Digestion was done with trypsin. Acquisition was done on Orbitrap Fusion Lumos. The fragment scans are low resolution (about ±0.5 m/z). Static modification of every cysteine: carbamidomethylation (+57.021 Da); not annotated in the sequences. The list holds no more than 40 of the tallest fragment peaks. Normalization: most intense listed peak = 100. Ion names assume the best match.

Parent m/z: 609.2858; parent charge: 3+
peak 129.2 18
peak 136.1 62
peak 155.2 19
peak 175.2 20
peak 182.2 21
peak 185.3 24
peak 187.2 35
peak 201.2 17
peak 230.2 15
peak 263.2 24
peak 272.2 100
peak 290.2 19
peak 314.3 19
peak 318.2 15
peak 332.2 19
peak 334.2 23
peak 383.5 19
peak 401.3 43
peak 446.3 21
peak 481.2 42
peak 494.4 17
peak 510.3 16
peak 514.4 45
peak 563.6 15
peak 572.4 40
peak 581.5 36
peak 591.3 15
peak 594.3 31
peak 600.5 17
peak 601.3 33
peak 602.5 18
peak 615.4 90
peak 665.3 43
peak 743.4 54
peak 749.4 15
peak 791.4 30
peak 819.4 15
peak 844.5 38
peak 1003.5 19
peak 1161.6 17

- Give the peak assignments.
  imm Y 136.1, y(1) 175.2, y(3) 2+ 201.2, b(2) 263.2, y(2) 272.2, b(3) 334.2, y(3) 401.3, b(4) 481.2, y(4) 514.4, y(10)-H2O 2+ 572.4, y(10) 2+ 581.5, b(5) 594.3, y(5) 615.4, b(6) 665.3, y(6) 743.4, b(8) 819.4, y(7) 844.5, y(10) 1161.6

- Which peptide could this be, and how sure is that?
  DM(ox)AM(ox)LAPGYTQTLEPR
Match confidence: almost certain, 99%

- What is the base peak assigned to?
  The m/z 272.2 peak is y(2), meaning the last 2 residues (PR), charge 1+.